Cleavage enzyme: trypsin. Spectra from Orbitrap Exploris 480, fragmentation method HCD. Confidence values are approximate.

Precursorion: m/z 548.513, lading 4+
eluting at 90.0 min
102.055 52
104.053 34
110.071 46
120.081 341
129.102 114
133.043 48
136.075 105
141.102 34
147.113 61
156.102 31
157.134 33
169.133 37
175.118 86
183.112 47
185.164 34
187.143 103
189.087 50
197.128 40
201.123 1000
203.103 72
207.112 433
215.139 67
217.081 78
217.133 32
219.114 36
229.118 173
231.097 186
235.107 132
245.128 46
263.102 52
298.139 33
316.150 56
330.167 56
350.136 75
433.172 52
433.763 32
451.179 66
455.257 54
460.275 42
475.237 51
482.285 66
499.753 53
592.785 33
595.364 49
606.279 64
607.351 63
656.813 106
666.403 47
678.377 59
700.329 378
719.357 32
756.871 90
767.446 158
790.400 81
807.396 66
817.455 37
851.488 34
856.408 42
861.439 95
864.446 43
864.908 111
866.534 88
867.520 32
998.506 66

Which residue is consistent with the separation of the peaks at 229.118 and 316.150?
A difference of 87.032 is observed; it matches serine (S), residue mass 87.032.

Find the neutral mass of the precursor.
From (m/z − 1.00728) × 4 we get 2190.023 Da.

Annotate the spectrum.
102.055,E immonium
104.053,M immonium
110.071,H immonium
120.081,F immonium
136.075,Y immonium
175.118,y1
187.143,internal-TI-CO
189.087,internal-DT-CO
197.128,internal-TI-H2O
201.123,a2
207.112,internal-SF-CO
215.139,internal-TI
217.081,internal-DT
229.118,b2
235.107,internal-SF
263.102,internal-FD
298.139,b3-H2O
316.150,b3
330.167,internal-DTI
350.136,internal-SFD
451.179,internal-SFDT
475.237,y3
499.753,y8²⁺
592.785,y10²⁺
606.279,y4
656.813,y12²⁺
700.329,y13²⁺
719.357,y5
756.871,y14²⁺
790.400,y6
807.396,y15²⁺
861.439,y7
864.908,y16²⁺

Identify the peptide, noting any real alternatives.
DISFDTISGAGEHAAIMHYR
Certainty: 0.99